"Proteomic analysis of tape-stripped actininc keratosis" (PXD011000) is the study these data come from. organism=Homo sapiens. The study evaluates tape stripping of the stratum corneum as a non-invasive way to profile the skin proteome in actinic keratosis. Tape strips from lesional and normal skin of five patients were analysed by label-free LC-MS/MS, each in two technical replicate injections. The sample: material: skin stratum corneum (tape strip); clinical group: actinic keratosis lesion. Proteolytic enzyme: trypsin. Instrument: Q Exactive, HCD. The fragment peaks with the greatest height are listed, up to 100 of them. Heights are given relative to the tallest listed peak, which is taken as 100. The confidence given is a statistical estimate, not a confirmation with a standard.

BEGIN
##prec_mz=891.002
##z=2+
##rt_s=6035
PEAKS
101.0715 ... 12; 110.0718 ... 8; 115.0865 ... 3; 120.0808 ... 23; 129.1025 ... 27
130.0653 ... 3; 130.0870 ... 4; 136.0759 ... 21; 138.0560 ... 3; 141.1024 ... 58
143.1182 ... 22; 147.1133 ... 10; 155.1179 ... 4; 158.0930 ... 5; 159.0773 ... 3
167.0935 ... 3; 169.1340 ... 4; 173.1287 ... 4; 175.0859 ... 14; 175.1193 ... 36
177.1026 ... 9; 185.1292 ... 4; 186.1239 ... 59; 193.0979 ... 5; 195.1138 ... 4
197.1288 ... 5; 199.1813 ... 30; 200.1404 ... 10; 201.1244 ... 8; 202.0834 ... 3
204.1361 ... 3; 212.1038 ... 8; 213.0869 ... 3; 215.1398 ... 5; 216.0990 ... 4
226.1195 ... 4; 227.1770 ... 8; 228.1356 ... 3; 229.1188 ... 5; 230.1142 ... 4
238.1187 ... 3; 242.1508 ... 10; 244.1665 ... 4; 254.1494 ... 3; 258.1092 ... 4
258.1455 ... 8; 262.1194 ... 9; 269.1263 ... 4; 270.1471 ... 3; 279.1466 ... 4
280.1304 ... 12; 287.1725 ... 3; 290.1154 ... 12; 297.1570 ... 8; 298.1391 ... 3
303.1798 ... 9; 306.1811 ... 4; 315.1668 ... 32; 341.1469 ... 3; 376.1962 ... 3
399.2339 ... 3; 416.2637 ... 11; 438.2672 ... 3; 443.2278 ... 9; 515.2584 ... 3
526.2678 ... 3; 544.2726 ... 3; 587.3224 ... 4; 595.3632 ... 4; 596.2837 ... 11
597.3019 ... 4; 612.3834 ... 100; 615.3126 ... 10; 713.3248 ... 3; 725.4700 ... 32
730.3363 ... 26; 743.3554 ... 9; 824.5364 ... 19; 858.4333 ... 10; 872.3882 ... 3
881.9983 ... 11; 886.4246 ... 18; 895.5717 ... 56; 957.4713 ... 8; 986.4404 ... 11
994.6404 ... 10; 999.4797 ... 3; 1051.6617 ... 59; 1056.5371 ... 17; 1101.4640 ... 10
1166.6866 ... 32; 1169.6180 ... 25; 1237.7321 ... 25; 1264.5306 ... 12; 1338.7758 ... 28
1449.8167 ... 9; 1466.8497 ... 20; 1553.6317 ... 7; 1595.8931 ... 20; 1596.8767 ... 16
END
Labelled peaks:
175.12 y1 +R
303.18 y2 +Q
416.26 y3 +L
612.38 y5 +PV
725.47 y6 +I
824.54 y7 +V
895.57 y8 +A
994.64 y9 +V
1051.66 y10 +G
1166.69 y11 +D
1237.73 y12 +A
1338.78 y13 +T
1466.85 y14 +Q
1595.89 y15 +E
186.12 b1 +[+57.0215]-K
315.17 b2 +E
443.23 b3 +Q
544.27 b4 +T
615.31 b5 +A
730.34 b6 +D
886.42 b8 +GV
957.47 b9 +A
1056.54 b10 +V
1169.62 b11 +I
158.09 y1-NH3
399.23 y3-NH3
595.36 y5-NH3
1449.82 y14-NH3
297.16 b2-H2O
298.14 b2-NH3
526.27 b4-H2O
597.30 b5-H2O
287.17 a2
858.43 a8
882.00 precursor-H2O 2+
169.13 internal PV-CO
197.13 internal PV
212.10 internal QT-H2O
228.14 internal GVA
230.11 internal QT
242.15 internal LQ
258.11 internal EQ
101.07 immonium Q
Plausible peptides:
1. [+57.0215]-KEQTADGVAVIPVLQR (good)
Calculated mass: 1779.9843 Da | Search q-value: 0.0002 | Protein match: ADP-sugar pyrophosphatase (NUDT5, Q9UKK9) | Species: Homo sapiens